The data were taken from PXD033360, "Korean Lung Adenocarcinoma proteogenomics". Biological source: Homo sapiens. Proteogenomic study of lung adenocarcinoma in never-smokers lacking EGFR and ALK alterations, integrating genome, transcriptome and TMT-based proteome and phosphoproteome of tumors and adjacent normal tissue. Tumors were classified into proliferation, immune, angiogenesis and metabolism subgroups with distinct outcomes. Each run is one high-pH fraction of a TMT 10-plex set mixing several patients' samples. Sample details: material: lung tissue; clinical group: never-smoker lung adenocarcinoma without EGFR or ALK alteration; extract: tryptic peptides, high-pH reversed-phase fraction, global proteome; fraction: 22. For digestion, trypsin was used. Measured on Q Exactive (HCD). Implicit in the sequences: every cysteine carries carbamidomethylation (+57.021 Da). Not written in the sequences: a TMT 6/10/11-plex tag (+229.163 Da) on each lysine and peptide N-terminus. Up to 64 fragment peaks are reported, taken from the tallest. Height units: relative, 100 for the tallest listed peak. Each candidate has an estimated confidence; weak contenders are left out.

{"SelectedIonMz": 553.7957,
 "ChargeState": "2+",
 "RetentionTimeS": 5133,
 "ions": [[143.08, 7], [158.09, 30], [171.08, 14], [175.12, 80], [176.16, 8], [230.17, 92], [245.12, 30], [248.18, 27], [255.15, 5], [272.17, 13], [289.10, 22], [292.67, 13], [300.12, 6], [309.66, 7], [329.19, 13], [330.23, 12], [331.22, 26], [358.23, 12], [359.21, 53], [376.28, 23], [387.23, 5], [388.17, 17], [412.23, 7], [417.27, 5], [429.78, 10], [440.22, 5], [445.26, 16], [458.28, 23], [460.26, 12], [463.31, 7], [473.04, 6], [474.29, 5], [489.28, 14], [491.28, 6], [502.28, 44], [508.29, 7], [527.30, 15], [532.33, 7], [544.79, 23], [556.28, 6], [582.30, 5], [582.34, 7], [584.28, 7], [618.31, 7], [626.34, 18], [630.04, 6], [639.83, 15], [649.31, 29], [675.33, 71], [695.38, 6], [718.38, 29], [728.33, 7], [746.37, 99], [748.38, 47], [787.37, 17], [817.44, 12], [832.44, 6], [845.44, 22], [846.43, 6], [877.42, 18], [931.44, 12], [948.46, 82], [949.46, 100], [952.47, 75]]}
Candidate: EVCGAVSR, confident
Elemental formula: C42[13C]4H80N13[15N]O15S | Monoisotopic mass: 1105.5753 Da | Error: +1.4 ppm | Matched intensity: 50% | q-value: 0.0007 | Protein: Hexokinase HKDC1 (HKDC1, Q2TB90) | Protein positions: 820-827
Peak annotations:
* 158.09 = y1-NH3
* 175.12 = y1
* 230.17 = cleaved tag
* 245.12 = y2-NH3
* 289.10 = internal CGA
* 331.22 = a1
* 359.21 = b1
* 388.17 = internal VCGA
* 458.28 = b2
* 489.28 = y5
* 544.79 = p-H2O²⁺
* 618.31 = b3
* 649.31 = y6
* 675.33 = b4
* 718.38 = a5
* 746.37 = b5
* 748.38 = y7
* 817.44 = a6
* 845.44 = b6